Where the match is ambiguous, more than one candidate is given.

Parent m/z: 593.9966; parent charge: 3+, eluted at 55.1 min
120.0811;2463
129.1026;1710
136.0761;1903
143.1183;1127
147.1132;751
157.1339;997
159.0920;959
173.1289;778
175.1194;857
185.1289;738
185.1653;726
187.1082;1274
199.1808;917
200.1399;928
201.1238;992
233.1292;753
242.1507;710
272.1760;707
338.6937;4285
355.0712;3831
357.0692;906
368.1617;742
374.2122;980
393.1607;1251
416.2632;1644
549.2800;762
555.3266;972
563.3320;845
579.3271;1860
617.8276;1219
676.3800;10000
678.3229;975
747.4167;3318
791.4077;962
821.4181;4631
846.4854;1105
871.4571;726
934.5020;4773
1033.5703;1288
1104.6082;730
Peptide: AIQHIEEIVAPYALGR
ID confidence: 0.99
Alternative assignments: none in contention
Elemental formula: C81H130N22O23
Precursor error: +0.0 ppm
Intensity explained: 61%
Measured neutral mass: 1778.968 Da
Order not fixed by the main ion series: A1-I2, Q3-I5, A13-G15
Fragment annotation: {"y6": 676.3800, "b8": 934.5020, "b7": 821.4181, "y6²⁺": 338.6937, "y7": 747.4167, "Y immonium": 136.0761, "y5": 579.3271, "y4": 416.2632, "b9": 1033.5703, "y8": 846.4854, "a2": 157.1339, "y7²⁺": 374.2122, "y1": 175.1194, "b5": 563.3320, "b2": 185.1289, "b10": 1104.6082, "internal IQ": 242.1507}

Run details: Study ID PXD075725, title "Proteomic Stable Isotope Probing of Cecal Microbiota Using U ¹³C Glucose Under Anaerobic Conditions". Proteomic stable isotope probing was used to identify active members of mouse cecal microbiota that assimilate carbon from glucose. Cecal microbiota were incubated anaerobically in deoxygenated M9 medium with 100% U-13C glucose, and proteins were analysed by metaproteomics to measure 13C incorporation. Experimental condition: organism: mouse cecal microbiota; treatment: 100% U-13C glucose labelling; medium: deoxygenated M9 medium with 0.3 g/L sodium thioglycolate; setting: anaerobic incubation. The digestion used trypsin. MS2 spectra: HCD, acquired on Orbitrap Fusion Lumos.